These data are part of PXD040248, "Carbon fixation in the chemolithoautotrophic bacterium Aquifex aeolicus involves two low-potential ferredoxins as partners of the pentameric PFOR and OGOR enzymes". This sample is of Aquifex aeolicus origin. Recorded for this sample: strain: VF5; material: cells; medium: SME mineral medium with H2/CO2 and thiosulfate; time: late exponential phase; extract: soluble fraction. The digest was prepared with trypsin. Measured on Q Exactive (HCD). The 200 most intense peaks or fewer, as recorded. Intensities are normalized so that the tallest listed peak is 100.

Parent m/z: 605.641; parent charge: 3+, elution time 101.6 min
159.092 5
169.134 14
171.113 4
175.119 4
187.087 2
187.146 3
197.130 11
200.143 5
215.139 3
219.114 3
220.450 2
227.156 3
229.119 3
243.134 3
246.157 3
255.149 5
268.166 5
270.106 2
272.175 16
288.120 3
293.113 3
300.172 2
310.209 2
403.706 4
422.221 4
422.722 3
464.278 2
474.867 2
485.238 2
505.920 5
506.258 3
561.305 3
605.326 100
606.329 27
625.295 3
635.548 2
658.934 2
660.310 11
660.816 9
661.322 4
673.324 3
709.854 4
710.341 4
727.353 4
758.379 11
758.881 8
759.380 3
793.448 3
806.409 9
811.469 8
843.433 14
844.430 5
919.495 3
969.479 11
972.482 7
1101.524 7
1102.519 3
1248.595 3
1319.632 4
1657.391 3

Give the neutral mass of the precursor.
From (m/z − 1.00728) × 3 we get 1813.901 Da.

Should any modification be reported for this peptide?
None to report.

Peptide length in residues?
15 residues in total.

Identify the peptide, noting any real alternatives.
WLPVAFEEPENKEAR - very strong

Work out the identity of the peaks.
159.092  imm(W)
169.134  internal PV-CO
171.113  internal VA
175.119  y1
197.130  internal PV
219.114  internal AF
246.157  y2
268.166  internal PVA
272.175  a2
300.172  b2
422.221  y7(2+)
422.722  y7(2+) M+1
505.920  y13(3+)
506.258  y13(3+) M+1
660.310  y11(2+)
660.816  y11(2+) M+1
661.322  y11(2+) M+2
673.324  internal PVAFEE
709.854  y12(2+)
758.379  y13(2+)
758.881  y13(2+) M+1
759.380  y13(2+) M+2
806.409  y14-NH3(2+)
843.433  b7
844.430  b7 M+1
972.482  b8
1101.524  y9
1102.519  y9 M+1
1248.595  y10
1319.632  y11